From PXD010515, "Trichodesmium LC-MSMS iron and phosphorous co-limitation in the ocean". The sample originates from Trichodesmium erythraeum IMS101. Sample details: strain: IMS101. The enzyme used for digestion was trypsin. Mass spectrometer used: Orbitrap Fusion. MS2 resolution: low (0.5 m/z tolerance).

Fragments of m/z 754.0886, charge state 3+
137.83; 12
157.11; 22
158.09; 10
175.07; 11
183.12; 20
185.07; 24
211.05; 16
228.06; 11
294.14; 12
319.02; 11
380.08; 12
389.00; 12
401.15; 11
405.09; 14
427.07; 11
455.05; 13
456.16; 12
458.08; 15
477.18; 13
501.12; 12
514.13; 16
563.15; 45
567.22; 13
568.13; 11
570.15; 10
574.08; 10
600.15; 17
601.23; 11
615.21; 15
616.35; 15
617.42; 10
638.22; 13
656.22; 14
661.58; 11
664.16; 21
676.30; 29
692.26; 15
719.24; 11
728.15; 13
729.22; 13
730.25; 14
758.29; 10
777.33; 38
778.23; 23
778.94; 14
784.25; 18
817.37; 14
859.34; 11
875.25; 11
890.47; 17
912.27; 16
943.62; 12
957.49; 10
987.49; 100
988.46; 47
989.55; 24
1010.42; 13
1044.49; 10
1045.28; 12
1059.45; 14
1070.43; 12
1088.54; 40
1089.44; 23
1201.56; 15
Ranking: {"AILTDAAQQFITPLTLSTLSR": 0.99}
Mods: none
Matched intensity: 48%
Bond coverage: 14 of 20
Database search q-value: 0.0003
Source protein: Coenzyme A biosynthesis bifunctional protein CoaBC (coaBC, Q111I6)
Protein's organism: Trichodesmium erythraeum
Precursor neutral mass: 2259.244 Da
Residues whose order the peaks leave open: A1-I2, L3-D5, S17-T18, L19-S20
Annotation: y1 175.07, b2 185.07, b5 514.13, y5 563.15, b6-H2O 567.22, b7-H2O 638.22, b7 656.22, y6 676.30, y7 777.33, y7 iso1 778.23, b8 784.25, y8 890.47, b9 912.27, b18²⁺ 943.62, y9 987.49, y9 iso1 988.46, b10 1059.45, y10 1088.54, y10 iso1 1089.44, y11 1201.56